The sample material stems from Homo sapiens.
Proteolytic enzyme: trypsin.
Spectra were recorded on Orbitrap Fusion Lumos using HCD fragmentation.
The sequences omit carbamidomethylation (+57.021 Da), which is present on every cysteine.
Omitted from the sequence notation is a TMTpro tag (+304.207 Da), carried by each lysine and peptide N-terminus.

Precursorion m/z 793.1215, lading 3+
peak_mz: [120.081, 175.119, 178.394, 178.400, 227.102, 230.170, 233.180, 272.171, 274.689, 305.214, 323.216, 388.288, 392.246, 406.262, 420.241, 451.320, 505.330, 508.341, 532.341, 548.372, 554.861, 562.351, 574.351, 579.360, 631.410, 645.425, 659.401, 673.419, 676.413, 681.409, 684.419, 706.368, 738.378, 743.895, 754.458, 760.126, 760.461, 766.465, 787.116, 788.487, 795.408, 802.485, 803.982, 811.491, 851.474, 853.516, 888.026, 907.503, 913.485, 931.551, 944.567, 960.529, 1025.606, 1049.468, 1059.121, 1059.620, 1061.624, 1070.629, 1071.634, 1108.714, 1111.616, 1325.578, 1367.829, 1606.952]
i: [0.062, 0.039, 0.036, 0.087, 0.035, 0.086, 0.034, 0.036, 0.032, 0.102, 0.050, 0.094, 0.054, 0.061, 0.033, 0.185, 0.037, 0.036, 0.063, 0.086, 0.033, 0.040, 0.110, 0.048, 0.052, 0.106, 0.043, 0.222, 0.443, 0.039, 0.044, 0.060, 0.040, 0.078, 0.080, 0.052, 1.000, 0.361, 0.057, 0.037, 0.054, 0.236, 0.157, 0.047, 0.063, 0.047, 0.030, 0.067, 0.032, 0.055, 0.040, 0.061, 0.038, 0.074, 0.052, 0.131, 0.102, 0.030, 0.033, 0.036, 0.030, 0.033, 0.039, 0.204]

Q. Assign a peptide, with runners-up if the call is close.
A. SLS[Phospho]VPAASTAKPPPLPR - confident, 99%

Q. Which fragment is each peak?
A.
- 175.119: y1
- 272.171: y2
- 305.214: whole tag
- 392.246: b1
- 505.330: b2
- 554.861: y7++
- 574.351: b3-H3PO4
- 579.360: y5
- 673.419: b4-H3PO4
- 676.413: y6
- 684.419: y10++
- 760.461: p-H3PO4+++
- 787.116: p-H2O+++
- 802.485: b11-H3PO4++
- 803.982: y13++
- 851.474: b11++
- 853.516: y14++
- 888.026: y15-H3PO4++
- 944.567: y16-H3PO4++
- 1108.714: y7
- 1367.829: y10
- 1606.952: y13

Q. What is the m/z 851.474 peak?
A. What appears at m/z 851.474 is b11++, namely the first 11 residues (SLSVPAASTAK), charge 2+.

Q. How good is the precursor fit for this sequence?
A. Since the calculated m/z is 793.1215, the error works out to 0.0 ppm.

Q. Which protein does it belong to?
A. Tuberin (TSC2, P49815), residues 1252 to 1268.